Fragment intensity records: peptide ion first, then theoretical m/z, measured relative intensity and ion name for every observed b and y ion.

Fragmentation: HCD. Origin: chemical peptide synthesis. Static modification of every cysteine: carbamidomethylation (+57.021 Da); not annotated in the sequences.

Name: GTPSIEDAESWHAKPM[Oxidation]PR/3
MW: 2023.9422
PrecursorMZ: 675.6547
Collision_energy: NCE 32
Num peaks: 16
159.076 16 b2
175.119 9 y1
426.729 7 y7^2
516.260 47 y4
519.769 7 y8^2
563.285 15 y9^2
627.806 5 y10^2
644.355 31 y5
663.325 35 y11^2
715.392 45 y6
720.838 51 y12^2
785.359 93 y13^2
841.901 51 y14^2
852.451 28 y7
885.417 100 y15^2
933.944 56 y16^2

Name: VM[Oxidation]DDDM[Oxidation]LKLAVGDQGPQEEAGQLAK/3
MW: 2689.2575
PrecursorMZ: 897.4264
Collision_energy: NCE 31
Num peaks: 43
147.113 24 y1
218.150 41 y2
247.111 41 b2
331.234 39 y3
362.138 12 b3
459.293 10 y4
477.165 11 b4
490.707 4 b8^2
516.314 50 y5
535.777 100 y10^2
547.249 16 b9^2
564.288 20 y11^2
582.767 22 b10^2
587.351 53 y6
592.192 10 b5
628.318 8 y12^2
632.302 8 b11^2
714.342 5 y14^2
716.394 58 y7
718.326 10 b13^2
739.227 14 b6
763.876 8 y15^2
810.866 7 b15^2
845.436 68 y8
852.311 26 b7
919.984 9 y18^2
973.495 24 y9
976.526 4 y19^2
980.406 9 b8
1070.548 86 y10
1093.490 12 b9
1127.569 95 y11
1164.527 26 b10
1165.071 4 y22^2
1222.584 19 y23^2
1255.628 16 y12
1263.596 18 b11
1370.655 8 y13
1427.676 40 y14
1435.644 11 b13
1526.745 11 y15
1597.782 6 y16
1620.724 8 b15

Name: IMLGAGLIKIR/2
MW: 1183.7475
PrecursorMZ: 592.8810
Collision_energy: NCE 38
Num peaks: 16
175.119 28 y1
245.132 40 b2
288.203 5 y2
350.247 6 y6^2
358.216 2 b3
385.766 8 y7^2
414.277 15 y8^2
416.298 13 y3
470.819 13 y9^2
529.382 15 y4
642.466 7 y5
699.488 33 y6
770.525 17 y7
827.546 100 y8
940.630 88 y9
1071.671 14 y10

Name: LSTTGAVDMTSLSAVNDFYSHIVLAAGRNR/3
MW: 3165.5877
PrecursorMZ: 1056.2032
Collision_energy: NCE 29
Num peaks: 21
175.119 17 y1
201.123 20 b2
403.219 6 b4
531.277 17 b6
597.347 9 y11^2
630.346 15 b7
745.373 14 b8
752.413 47 y13^2
866.948 20 y15^2
916.482 21 y16^2
952.000 31 y17^2
995.516 69 y18^2
1052.058 25 y19^2
1095.574 49 y20^2
1146.098 67 y21^2
1211.618 34 y22^2
1269.132 100 y23^2
1318.666 46 y24^2
1354.185 19 y25^2
1382.695 29 y26^2
1434.714 15 b15

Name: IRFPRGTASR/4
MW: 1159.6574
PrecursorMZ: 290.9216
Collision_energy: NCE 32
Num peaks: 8
175.119 75 y1
262.151 100 y2
270.192 24 b2
333.188 14 y3
335.711 21 b5^2
372.709 10 y7^2
417.261 6 b3
491.257 5 y5

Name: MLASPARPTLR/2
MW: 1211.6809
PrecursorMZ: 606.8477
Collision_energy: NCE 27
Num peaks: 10
175.119 100 y1
245.132 59 b2
316.169 34 b3
405.751 13 y7^2
449.267 25 y8^2
484.785 18 y9^2
486.303 34 y4
727.392 24 b7
810.494 16 y7
1038.576 67 b10

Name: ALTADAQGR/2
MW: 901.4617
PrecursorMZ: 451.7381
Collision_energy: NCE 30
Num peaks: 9
175.119 11 y1
185.128 28 b2
232.140 6 y2
286.176 7 b3
360.199 4 y3
431.236 29 y4
546.263 54 y5
617.300 43 y6
718.348 100 y7

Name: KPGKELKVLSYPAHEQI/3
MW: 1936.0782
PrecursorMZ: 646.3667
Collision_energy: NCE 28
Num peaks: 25
132.102 10 y1
226.155 14 b2
260.160 15 y2
347.680 10 y6^2
391.250 21 b7^2
440.784 51 b8^2
497.326 72 b9^2
526.262 13 y4
529.269 9 y9^2
540.842 20 b10^2
622.374 47 b11^2
653.398 11 b6
694.352 100 y6
706.419 14 b13^2
774.948 33 b14^2
781.493 18 b7
839.470 46 b15^2
856.473 20 y15^2
857.415 29 y7
880.561 14 b8
903.499 8 b16^2
904.999 52 y16^2
944.447 60 y8
1057.531 40 y9
1156.600 14 y10

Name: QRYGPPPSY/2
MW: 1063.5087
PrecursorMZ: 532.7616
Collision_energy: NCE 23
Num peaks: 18
182.081 29 y1
269.113 1 y2
285.167 11 b2
301.656 34 b5^2
350.182 100 b6^2
366.166 24 y3
398.709 42 b7^2
442.225 51 b8^2
448.230 5 b3
463.219 33 y4
505.252 18 b4
560.271 16 y5
602.305 31 b5
617.293 4 y6
699.357 21 b6
780.356 10 y7
883.442 24 b8
936.457 3 y8

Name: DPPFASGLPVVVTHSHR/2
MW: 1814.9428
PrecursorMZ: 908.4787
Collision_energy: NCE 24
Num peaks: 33
175.119 1 y1
213.087 1 b2
310.140 1 b3
312.178 1 y2
399.210 1 y3
457.208 1 b4
516.291 1 y9^2
528.245 2 b5
536.269 1 y4
615.277 1 b6
637.316 2 y5
644.860 1 y12^2
672.299 1 b7
680.378 1 y13^2
736.385 2 y6
753.912 1 y14^2
785.383 10 b8
802.439 9 y15^2
835.453 1 y7
850.965 100 y16^2
934.522 1 y8
981.504 1 b10
1031.574 18 y9
1080.572 1 b11
1144.659 1 y10
1179.641 1 b12
1201.680 3 y11
1288.712 5 y12
1359.749 2 y13
1417.747 1 b14
1506.818 1 y14
1603.870 2 y15
1641.838 1 b16

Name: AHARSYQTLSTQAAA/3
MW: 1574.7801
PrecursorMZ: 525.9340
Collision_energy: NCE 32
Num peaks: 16
161.092 60 y2
209.103 18 b2
232.129 5 y3
280.140 3 b3
407.701 13 b7^2
458.225 95 b8^2
514.767 100 b9^2
558.283 81 b10^2
608.807 19 b11^2
672.836 48 b12^2
686.337 8 b6
708.355 36 b13^2
814.395 14 b7
915.443 14 b8
1028.527 26 b9
1216.607 4 b11